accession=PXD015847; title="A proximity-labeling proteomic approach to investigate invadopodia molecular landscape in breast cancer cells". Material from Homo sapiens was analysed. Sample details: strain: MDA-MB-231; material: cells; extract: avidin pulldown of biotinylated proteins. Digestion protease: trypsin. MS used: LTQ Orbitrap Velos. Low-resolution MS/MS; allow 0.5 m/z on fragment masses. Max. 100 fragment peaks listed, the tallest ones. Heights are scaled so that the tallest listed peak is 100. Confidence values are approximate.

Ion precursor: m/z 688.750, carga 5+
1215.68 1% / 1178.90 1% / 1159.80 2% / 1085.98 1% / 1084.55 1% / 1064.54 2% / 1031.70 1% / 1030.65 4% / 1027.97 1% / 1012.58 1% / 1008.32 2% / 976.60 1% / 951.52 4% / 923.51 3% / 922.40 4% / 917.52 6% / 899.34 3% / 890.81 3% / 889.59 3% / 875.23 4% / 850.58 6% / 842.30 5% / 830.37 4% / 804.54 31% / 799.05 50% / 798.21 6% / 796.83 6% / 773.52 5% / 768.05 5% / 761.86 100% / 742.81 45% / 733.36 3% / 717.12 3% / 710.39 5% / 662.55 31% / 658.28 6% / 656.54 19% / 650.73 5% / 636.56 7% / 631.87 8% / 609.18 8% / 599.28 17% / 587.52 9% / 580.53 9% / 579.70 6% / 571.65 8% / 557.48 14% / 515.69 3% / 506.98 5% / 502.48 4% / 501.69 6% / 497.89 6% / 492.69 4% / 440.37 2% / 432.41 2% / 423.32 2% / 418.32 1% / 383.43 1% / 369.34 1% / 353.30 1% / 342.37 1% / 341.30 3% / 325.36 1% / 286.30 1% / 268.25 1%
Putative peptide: GSIDREDGSLQGPIGNQHIYQ(deam)PVGKPDPAAPPK
Match confidence: low
Next best: GSIDREDGSLQGPIGNQ(deam)HIYQPVGKPDPAAPPK [very low]; GSIDREDGSLQGPIGN(deam)QHIYQPVGKPDPAAPPK [very low]
Too few site-determining ions to place the modification firmly.
Peak annotations (top candidate): y3 at 341.30 | y6 at 580.53 | y12^2+ at 587.52 | y21^3+ at 742.81 | y22^3+ at 761.86 | y23^3+ at 804.54 | b6 at 658.28 | b7 at 773.52 | b8 at 830.37 | b9 at 917.52 | b10 at 1030.65 | b16^2+ at 799.05 | b12-H2O^2+ at 599.28 | b10 isotope at 1031.70